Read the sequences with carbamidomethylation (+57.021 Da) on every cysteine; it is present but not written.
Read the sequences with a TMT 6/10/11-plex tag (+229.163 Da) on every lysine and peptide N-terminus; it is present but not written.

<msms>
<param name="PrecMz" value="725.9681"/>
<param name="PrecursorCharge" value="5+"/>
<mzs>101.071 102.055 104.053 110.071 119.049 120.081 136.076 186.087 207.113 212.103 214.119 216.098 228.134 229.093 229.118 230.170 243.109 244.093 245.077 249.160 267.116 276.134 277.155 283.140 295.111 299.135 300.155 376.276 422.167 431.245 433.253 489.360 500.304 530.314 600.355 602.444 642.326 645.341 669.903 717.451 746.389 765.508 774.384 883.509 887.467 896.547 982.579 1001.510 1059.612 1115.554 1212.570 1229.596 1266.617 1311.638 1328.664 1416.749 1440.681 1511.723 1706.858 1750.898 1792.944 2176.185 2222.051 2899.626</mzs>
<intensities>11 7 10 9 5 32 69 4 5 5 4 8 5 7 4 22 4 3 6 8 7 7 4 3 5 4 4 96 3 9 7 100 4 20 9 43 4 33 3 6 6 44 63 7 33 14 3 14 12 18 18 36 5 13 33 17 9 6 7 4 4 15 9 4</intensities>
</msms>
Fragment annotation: 101.071 Imm-Q; 102.055 Imm-E; 104.053 Imm-M; 120.081 Imm-F; 136.076 Imm-Y; 214.119 int NV; 216.098 int SQ; 228.134 int LN; 229.093 int NN; 229.118 int VE; 230.170 cleaved tag; 245.077 int DE; 249.160 int YL-CO; 267.116 int YM-CO; 276.134 int FQ; 277.155 int YL; 295.111 int YM; 300.155 int VEA; 376.276 y1; 431.245 b2; 489.360 y2; 530.314 b3; 602.444 y3; 645.341 b4; 746.389 y10-NH3(2+); 765.508 y4; 774.384 b5; 887.467 b6; 896.547 y5; 1001.510 b7; 1059.612 y6; 1115.554 b8; 1212.570 b9-NH3; 1229.596 b9; 1311.638 b10-NH3; 1328.664 b10; 1440.681 b11-NH3; 1511.723 b12-NH3
Candidate sequences:
1. NSVDELNNNVEAVSQTSSSSFQYMYLLK (confidence 99%)
Elemental formula: C152[13C]8H251N37[15N]2O54S | Calculated monoisotopic mass: 3624.8023 Da | Precursor error: +0.5 ppm | Intensity explained: 84% | Cleavages seen: 15 of 27 | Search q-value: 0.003 | Precursor neutral mass: 3624.804 Da | Order not fixed by the main ion series: N1-S2, E11-Q22

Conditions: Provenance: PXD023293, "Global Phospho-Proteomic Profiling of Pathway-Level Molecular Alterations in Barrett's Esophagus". The sample was prepared from Homo sapiens. The sample: material: esophageal biopsy; multiplexed: Barrett's esophagus, paired adjacent normal and non-Barrett's control biopsies. The digestion used trypsin. The peptides were measured on Q Exactive HF-X. Fragment peaks have been charge-reduced to 1+ wherever their charge could be determined.